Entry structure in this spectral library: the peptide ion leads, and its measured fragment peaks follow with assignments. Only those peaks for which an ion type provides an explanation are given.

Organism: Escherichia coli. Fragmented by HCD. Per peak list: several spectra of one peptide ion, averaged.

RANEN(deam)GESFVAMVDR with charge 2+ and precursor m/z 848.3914
175.119 / 100 "y1"
839.881 / 39 "precursor-NH3++"
586.259 / 35 "b5"
120.081 / 26 "immonium F"
1110.528 / 24 "y10"
273.119 / 16 "y2-NH3"
569.230 / 14 "b5-NH3"
1006.420 / 14 "b9"
1176.526 / 13 "b11"
104.053 / 11 "immonium M"
1148.554 / 11 "a11"
1522.646 / 11 "y14-NH3"
1521.698 / 10 "b14"
859.367 / 10 "b8"
112.088 / 9 "immonium R-NH3"
772.331 / 9 "b7"
372.193 / 8 "y3-NH3"
494.713 / 8 "b9-H2O++"
158.094 / 8 "y1-NH3"
831.379 / 8 "a8"
924.474 / 8 "y8"
839.398 / 8 "precursor-H2O++"
1225.564 / 8 "y11"
1307.592 / 7 "b12"
211.120 / 7 "b2-NH3"
Confidence: confident, 99%

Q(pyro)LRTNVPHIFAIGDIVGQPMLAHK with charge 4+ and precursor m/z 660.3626
773.413 / 100 "b14++"
696.387 / 55 "y6"
630.848 / 46 "b11++"
233.129 / 34 "b4-NH3++"
465.252 / 29 "b8++"
595.330 / 25 "b10++"
881.469 / 24 "y8"
695.385 / 21 "b6"
521.794 / 17 "b9++"
284.172 / 14 "y2"
687.388 / 14 "b12++"
829.956 / 14 "b15++"
348.697 / 10 "y6++"
929.498 / 10 "b8"
1042.583 / 9 "b9"
980.536 / 8 "y9"
355.208 / 7 "y3"
550.281 / 7 "int(PMLAH)"
266.161 / 6 "y2-H2O"
468.293 / 6 "y4"
864.441 / 6 "y8-NH3"
342.184 / 6 "int(PML)"
599.334 / 6 "y5"
235.119 / 6 "int(PH)"
716.395 / 6 "y14-H2O++"
715.895 / 6 "b13++"
807.424 / 6 "y7-NH3"
667.389 / 6 "a6"
226.119 / 5 "int(QP)"
186.088 / 5 "int(GQ)"
Confidence: confident, 99%

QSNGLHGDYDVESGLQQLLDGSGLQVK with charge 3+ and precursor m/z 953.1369
916.512 / 100 "y9"
803.428 / 79 "y8"
688.401 / 63 "y7"
1029.598 / 54 "y10"
1157.660 / 30 "y11"
1070.420 / 29 "b10-NH3"
1140.632 / 25 "y11-NH3"
1169.493 / 23 "b11-NH3"
1298.537 / 23 "b12-NH3"
1572.700 / 22 "b15"
1186.518 / 21 "b11"
1315.563 / 21 "b12"
1268.690 / 19 "y12-NH3"
544.348 / 19 "y5"
1285.717 / 18 "y12"
229.156 / 18 "y2-NH3"
721.303 / 17 "b14-H2O++"
257.125 / 17 "int(QQ)"
1087.448 / 16 "b10"
1459.615 / 15 "b14"
374.241 / 15 "y3"
246.182 / 14 "y2"
906.408 / 13 "b17-NH3++"
631.381 / 12 "y6"
914.914 / 11 "b17++"
658.285 / 11 "b12++"
299.173 / 11 "int(GLQ)"
730.310 / 11 "b14++"
357.215 / 10 "y3-NH3"
1683.739 / 10 "b16-NH3"
386.205 / 10 "int(SGLQ)"
1385.579 / 10 "b13-NH3"
356.230 / 10 "y3-H2O"
634.357 / 10 "y12-H2O++"
792.334 / 10 "b8-NH3"
850.884 / 9 "b16++"
535.223 / 9 "b10-H2O++"
544.232 / 9 "b10++"
1402.597 / 9 "b13"
1700.758 / 9 "b16"
692.796 / 9 "b13-H2O++"
962.947 / 9 "b18-NH3++"
Confidence: confident, 99%